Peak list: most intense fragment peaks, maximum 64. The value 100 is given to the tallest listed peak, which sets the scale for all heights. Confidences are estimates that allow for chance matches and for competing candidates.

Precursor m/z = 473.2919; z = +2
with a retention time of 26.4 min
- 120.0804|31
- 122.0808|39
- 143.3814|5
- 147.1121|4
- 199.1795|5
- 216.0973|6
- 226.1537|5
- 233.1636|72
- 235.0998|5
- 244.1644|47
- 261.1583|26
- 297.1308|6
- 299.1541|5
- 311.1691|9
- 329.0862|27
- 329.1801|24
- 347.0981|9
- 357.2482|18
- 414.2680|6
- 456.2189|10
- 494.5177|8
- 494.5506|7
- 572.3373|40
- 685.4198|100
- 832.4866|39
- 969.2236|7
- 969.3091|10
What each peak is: [(120.0804, "Imm-F"), (147.1121, "y1"), (216.0973, "int. SQ"), (226.1537, "y2-18"), (233.1636, "a2"), (244.1644, "y2"), (261.1583, "b2"), (311.1691, "int. ISQ-18"), (329.1801, "int. ISQ"), (357.2482, "y3"), (572.3373, "y5"), (685.4198, "y6"), (832.4866, "y7")]
Putative IDs: {"IFISQLPK": "almost certain"}
Calculated mass: 944.5695 Da
Precursor error: -0.3 ppm
Backbone bonds with an ion: 6 of 7
Taxon: Spironucleus salmonicida
Neutral mass: 944.569 Da

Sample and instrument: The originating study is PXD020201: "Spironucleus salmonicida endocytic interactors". The analysed material came from Spironucleus salmonicida. Experimental condition: extract: native anti-HA co-immunoprecipitation eluate. Proteins were cut into peptides with trypsin. MS/MS acquired on Orbitrap Fusion Lumos.